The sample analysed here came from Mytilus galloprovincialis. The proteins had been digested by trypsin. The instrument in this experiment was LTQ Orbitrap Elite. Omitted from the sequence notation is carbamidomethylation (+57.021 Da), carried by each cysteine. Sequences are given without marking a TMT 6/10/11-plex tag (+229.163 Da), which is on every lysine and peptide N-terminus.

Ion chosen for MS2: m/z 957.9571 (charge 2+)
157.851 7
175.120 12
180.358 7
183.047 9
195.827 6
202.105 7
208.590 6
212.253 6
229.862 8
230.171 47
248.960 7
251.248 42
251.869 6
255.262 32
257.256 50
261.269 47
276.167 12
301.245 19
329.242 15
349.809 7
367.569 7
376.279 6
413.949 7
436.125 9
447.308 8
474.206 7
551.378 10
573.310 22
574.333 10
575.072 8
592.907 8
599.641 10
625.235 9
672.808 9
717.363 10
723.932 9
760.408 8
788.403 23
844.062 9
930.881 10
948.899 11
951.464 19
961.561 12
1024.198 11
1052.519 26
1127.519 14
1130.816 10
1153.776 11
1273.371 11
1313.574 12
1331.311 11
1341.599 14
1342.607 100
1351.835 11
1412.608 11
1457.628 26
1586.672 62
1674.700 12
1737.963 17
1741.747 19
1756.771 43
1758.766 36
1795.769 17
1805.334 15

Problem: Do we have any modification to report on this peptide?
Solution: No modification to report.

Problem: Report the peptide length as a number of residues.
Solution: 15 residues.

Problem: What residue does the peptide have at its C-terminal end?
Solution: It is arginine (R).

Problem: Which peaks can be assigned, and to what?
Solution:
  175.120 y1 +R
  276.167 y2 +T
  574.333 y5 +AIN
  1127.519 y9
  1342.607 y12 +SGA
  1457.628 y13 +D
  1586.672 y14 +E
  329.242 b1 +V
  573.310 b3 +ED
  717.363 b5 +SG
  788.403 b6 +A
  951.464 b7 +Y
  1052.519 b8 +T
  1341.599 b10 +CE
  1412.608 b11 +A
  301.245 a1
  760.408 a6
  474.206 internal-CEAI
  230.171 intact tag

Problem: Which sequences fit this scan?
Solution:
#1 VEDSGAYTCEAINTR | 99%

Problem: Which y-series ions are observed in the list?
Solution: y1, y2, y5, y9, y12, y13 and y14.

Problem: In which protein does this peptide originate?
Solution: Heparan sulfate proteoglycan 2 (Perlecan) (MGAL_10B082162, A0A8B6H9R0), residues 1124 to 1138.

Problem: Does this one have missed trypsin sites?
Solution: Missed sites: 0.

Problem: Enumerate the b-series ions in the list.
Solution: b1, b3, b5, b6, b7, b8, b10 and b11.